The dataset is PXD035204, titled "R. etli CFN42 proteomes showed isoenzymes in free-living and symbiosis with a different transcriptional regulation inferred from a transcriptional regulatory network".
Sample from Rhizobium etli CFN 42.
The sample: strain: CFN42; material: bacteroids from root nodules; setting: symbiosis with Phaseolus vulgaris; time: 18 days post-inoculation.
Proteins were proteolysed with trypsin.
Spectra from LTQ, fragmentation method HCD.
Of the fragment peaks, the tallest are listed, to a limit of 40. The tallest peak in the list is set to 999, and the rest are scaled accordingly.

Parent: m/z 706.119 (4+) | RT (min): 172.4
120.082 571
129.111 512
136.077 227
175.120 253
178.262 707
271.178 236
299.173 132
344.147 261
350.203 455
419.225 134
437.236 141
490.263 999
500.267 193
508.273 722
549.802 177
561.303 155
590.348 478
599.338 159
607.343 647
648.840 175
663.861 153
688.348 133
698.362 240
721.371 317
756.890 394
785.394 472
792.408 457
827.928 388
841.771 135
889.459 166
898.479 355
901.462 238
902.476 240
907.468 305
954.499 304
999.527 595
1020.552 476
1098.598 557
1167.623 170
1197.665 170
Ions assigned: 120.08: F immonium; 175.12: y1; 271.18: a4; 299.17: b4; 344.15: DEV internal; 500.27: y9(2+); 549.80: y10(2+); 561.30: y5; 599.34: y11(2+); 663.86: y12(2+); 698.36: y6; 721.37: b8; 756.89: y14(2+); 785.39: y7; 792.41: y15(2+); 827.93: y16(2+); 841.77: y24(3+); 889.46: b10-H2O; 898.48: y8; 901.46: y17(2+); 907.47: b10; 999.53: y9; 1020.55: b11; 1098.60: y10; 1167.62: b12; 1197.67: y11
Rank 1: AGGLVGEHSVLFAAADEVVTLSHSALDR (0.99)
Modified residues: none; Species: Rhizobium etli; Measured neutral mass: 2820.447 Da; Residues whose order the peaks leave open: A1-L4, V5-H8, S9-V10, A15-D16, S24-D27